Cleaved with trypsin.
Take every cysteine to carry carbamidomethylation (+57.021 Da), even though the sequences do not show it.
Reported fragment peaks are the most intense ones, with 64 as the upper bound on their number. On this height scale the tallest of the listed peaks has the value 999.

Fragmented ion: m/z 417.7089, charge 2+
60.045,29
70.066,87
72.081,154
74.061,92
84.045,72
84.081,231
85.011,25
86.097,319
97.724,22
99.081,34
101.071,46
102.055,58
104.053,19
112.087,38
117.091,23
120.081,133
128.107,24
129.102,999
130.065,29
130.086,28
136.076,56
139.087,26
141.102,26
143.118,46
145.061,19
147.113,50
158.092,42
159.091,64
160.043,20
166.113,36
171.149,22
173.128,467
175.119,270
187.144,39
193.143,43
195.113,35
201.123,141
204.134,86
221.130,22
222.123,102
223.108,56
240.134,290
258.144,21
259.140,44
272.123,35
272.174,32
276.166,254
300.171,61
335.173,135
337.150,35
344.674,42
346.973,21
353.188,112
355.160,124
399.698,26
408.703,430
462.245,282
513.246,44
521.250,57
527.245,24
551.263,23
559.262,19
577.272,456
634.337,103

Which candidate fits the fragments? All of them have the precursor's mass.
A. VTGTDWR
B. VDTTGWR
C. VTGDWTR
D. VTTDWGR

Answer C: VTGDWTR. Matched b and y ions by option: 4 for A, 1 for B, 6 for C and 2 for D.

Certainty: very likely
Explained peaks: {"imm V": 72.081, "imm T": 74.061, "imm R-NH3": 112.087, "y1-NH3": 158.092, "imm W": 159.091, "a2": 173.128, "y1": 175.119, "b2": 201.123, "b3-H2O": 240.134, "b3": 258.144, "y2-NH3": 259.140, "y2": 276.166, "b4-H2O": 355.160, "p-H2O^2+": 408.703, "y3": 462.245, "y4-H2O": 559.262, "y4": 577.272}